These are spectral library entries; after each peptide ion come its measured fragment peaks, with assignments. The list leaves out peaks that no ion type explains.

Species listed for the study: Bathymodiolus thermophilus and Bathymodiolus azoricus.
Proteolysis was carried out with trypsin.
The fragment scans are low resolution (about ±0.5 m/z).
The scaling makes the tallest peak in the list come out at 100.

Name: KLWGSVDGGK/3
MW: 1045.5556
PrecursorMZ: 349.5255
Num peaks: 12
188.8 6 y4++
238.3 6 y5++
261.1 12 y3+
327.2 24 b6-H2O++
343.6 100 p-H2O+++
376.3 49 y4+
377.3 5 y4+ M+1
384.9 13 b7-H2O++
403.3 10 y8++
422.6 19 b8++
428.3 9 b3+
572.4 7 b5+
How sure: 0.95

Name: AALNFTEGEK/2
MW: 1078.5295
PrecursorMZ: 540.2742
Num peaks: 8
462.3 9 y4+
469.4 54 y8++
517.3 29 b5+
531.7 100 p-H2O++
563.3 26 y5+
710.4 32 y6+
824.4 46 y7+
937.5 17 y8+
How sure: 0.99

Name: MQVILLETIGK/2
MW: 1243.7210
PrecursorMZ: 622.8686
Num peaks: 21
243.2 6 b2-NH3+
260.1 32 b2+
317.3 4 y3+
359.2 35 b3+
418.3 15 y4+
472.2 18 b4+
529.4 4 y5-H2O+
547.4 28 y5+
585.4 23 b5+
613.7 22 p-H2O++
660.4 33 y6+
698.3 14 b6+
773.4 52 y7+
827.3 15 b7+
886.6 76 y8+
928.6 5 b8+
985.6 100 y9+
986.6 6 y9+ M+1
1041.4 6 b9+
1098.4 7 b10+
1113.7 4 y10+
How sure: 0.99

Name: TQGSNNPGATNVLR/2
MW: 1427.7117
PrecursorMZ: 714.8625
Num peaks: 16
288.2 10 y2+
387.4 6 y3+
501.4 8 y4+
585.2 32 b6-NH3+
600.8 16 y12++
602.3 41 y5+ or b6+
705.6 64 p-H2O++
810.4 9 b9-NH3+ or y8-NH3+
827.5 100 y8+
828.5 33 y8+ M+1
941.5 12 y9+
1055.8 17 y10+
1124.5 10 b12-NH3+ or y11-H2O+
1142.5 9 y11+
1199.6 30 y12+
1200.7 16 y12+ M+1
How sure: 0.99

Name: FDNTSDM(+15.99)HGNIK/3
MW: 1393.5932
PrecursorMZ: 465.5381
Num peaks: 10
235.1 7 a2+
263.2 12 b2+
358.5 25 y6++
415.7 3 y7++
431.4 2 y4+
459.2 12 y8++
510.0 17 y9++
567.0 100 y10++
624.5 38 y11++
680.2 3 b6+
How sure: 0.99